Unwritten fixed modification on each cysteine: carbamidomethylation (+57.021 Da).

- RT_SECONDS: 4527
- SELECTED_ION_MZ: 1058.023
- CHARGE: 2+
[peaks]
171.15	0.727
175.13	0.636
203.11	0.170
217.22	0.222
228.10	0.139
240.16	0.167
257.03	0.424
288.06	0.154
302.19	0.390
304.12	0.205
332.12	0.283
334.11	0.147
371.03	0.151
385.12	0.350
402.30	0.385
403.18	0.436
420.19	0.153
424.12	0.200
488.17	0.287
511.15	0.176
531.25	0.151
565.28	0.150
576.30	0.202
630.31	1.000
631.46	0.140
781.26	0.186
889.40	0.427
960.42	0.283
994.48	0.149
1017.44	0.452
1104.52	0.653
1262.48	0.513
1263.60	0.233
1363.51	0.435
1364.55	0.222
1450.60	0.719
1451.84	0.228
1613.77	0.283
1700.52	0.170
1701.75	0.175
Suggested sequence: VAMLSYSTGTSGAGSDVEKVR
Confidence: 99%
PTMs: none; Chemical formula: C88H147N25O33S; Theoretical neutral mass: 2114.0314 Da; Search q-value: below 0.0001; From protein: Phosphate acetyltransferase (pta, P0A9M8); Taxon: Escherichia coli; Observed mass: 2114.031 Da
Identified fragments: b2 at 171.15, y1 at 175.13, b3 at 302.19, y3-NH3 at 385.12, y3 at 402.30, y4 at 531.25, y5 at 630.31, y5 iso1 at 631.46, y8 at 889.40, y9 at 960.42, y10 at 1017.44, y11 at 1104.52, y13 at 1262.48, y13 iso1 at 1263.60, y14 at 1363.51, y14 iso1 at 1364.55, y15 at 1450.60, y16 at 1613.77, y17 at 1700.52

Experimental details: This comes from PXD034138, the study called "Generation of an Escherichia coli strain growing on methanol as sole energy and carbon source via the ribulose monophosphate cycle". In terms of species, the sample is from Escherichia coli. The study compares the proteome of an ancestral methanol-dependent Escherichia coli strain (BW25113 ΔfrmA ΔtpiA expressing mdh, hps and phi) grown on methanol plus pyruvate with that of an evolved synthetic methylotroph grown on methanol alone. Five biological replicate cultures per strain were harvested at mid-exponential phase and analysed by label-free proteomics. Proteolysis was carried out with trypsin. Spectra were acquired on Orbitrap Fusion Lumos. Low-resolution MS/MS; allow 0.5 m/z on fragment masses.